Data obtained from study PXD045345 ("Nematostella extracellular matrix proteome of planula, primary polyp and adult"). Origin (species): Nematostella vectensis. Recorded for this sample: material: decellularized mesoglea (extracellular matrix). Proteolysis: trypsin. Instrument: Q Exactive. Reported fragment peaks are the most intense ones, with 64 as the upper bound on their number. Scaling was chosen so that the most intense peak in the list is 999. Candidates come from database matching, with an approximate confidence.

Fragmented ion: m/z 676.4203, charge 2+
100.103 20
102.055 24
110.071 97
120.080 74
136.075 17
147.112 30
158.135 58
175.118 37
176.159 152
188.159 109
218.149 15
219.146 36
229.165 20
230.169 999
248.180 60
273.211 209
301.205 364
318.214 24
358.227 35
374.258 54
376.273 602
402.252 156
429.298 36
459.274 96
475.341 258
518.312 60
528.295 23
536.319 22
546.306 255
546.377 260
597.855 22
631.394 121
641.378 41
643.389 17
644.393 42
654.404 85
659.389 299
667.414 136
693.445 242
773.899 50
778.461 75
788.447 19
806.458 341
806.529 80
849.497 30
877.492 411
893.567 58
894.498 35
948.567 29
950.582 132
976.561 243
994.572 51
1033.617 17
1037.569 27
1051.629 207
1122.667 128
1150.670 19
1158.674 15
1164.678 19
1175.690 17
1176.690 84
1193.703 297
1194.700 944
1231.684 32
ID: (+229.16)-ATGSLFAVK(+229.16) (0.99)
Modifications: a TMT 6/10/11-plex tag on the N-terminus and a TMT 6/10/11-plex tag on K9
Molecular formula: C57[13C]8H108N12[15N]2O16
Calculated monoisotopic mass: 1350.8277 Da
Precursor error: -1.2 ppm
Share of listed intensity explained: 69%
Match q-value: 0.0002
Protein: Protein kinase domain-containing protein (NEMVEDRAFT_v1g120257, A7SJ85)
Location: 38-46
Taxon: Nematostella vectensis
Residues the ladder does not order: none
Assigned peaks: cleaved tag = 230.169, y1 = 376.273, b7 = 877.492, b1 = 301.205, b6 = 806.458, b5 = 659.389, y3 = 546.377, y2 = 475.341, b4 = 546.306, b8 = 976.561, y4 = 693.445, a1 = 273.211, y8 = 1051.629, b2 = 402.252, precursor-H2O++ = 667.414, y7 = 950.582, a5 = 631.394, b3 = 459.274, y5 = 806.529, a6 = 778.461, immonium F = 120.080, a4 = 518.312, y6 = 893.567, a2 = 374.258, b5-H2O = 641.378, a7 = 849.497, a8 = 948.567, b4-H2O = 528.295, b6-H2O = 788.447, y8-H2O = 1033.617